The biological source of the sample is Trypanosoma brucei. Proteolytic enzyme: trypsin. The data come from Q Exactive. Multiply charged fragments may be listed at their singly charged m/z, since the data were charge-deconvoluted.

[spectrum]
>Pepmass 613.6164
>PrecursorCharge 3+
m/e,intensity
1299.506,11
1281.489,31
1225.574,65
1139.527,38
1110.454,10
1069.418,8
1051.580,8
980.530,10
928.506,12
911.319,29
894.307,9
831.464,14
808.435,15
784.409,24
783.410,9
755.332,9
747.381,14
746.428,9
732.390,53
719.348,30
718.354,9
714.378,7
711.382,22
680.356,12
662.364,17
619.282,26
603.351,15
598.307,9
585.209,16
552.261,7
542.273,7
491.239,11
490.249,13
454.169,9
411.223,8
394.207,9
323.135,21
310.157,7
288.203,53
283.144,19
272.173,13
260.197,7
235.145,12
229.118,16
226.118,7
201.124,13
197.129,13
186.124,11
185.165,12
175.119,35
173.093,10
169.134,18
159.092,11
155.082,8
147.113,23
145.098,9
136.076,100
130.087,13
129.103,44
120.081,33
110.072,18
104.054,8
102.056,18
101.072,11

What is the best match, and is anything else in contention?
{"SNHDMPDNPVELSDIR": 0.99}

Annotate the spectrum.
- 288.203: y2
- 732.390: y6
- 175.119: y1
- 110.072: Imm-H
- 102.056: Imm-E
- 585.209: b5
- 603.351: y5
- 831.464: y7
- 928.506: y8
- 454.169: b4
- 894.307: b8-NH3
- 104.054: Imm-M
- 714.378: y6-H2O